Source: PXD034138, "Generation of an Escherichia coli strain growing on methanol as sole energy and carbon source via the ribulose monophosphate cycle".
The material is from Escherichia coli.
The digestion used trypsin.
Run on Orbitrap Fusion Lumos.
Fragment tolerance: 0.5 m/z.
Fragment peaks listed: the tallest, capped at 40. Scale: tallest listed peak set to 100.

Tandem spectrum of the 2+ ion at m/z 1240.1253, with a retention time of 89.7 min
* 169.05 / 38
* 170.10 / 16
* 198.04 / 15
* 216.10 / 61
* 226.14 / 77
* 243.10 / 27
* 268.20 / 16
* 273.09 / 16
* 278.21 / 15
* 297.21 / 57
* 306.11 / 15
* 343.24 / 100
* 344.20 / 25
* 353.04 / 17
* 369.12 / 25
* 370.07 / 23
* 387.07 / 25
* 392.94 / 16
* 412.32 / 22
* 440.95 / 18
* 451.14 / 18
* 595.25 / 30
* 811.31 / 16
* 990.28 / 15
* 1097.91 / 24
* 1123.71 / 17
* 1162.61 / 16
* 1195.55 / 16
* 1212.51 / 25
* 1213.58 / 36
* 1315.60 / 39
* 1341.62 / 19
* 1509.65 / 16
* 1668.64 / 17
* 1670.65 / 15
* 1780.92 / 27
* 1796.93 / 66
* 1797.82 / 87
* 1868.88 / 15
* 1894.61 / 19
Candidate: NTGNPQAPGTLIGASRDEDELPVK (probable)
Calculated mass: 2478.2350 Da
Intensity explained: 43%
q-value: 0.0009
Protein match: Bifunctional aspartokinase/homoserine dehydrogenase 1 (thrA, P00561)
Position in protein: 284-307
Residues the ladder does not order: N1-T2, P5-A7, P8-I12, G13-L21, P22-K24
Matched peaks: 343.24: y3, 1315.60: y12, 1796.93: y17, 216.10: b2, 273.09: b3, 387.07: b4, 811.31: y7-H2O, 1123.71: y22-H2O 2+, 198.04: b2-H2O, 369.12: b4-H2O, 595.25: b6-NH3, 1797.82: y17 13C